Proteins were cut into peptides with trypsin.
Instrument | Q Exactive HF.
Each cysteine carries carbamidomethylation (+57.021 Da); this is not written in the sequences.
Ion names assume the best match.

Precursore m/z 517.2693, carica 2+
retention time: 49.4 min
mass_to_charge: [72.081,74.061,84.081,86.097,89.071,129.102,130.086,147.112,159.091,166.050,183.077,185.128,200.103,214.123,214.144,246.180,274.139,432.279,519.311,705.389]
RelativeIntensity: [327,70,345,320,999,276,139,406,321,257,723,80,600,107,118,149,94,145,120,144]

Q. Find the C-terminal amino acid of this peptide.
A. Lysine, K.

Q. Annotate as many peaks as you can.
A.
mz,ion
147.112,y1
246.180,y2
432.279,y4
519.311,y5
705.389,y6
200.103,b2
129.102,y1-H2O
130.086,y1-NH3
183.077,b2-NH3
274.139,int. SSV
72.081,immonium V
84.081,immonium K-NH3
159.091,immonium W

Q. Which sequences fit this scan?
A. AQEWSSVVK
How sure: 99%

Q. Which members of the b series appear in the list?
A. b2.

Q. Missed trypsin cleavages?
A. No site was missed.

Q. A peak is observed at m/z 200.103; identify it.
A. m/z 200.103 is due to b2, that is, the first 2 residues (AQ), charge 1+.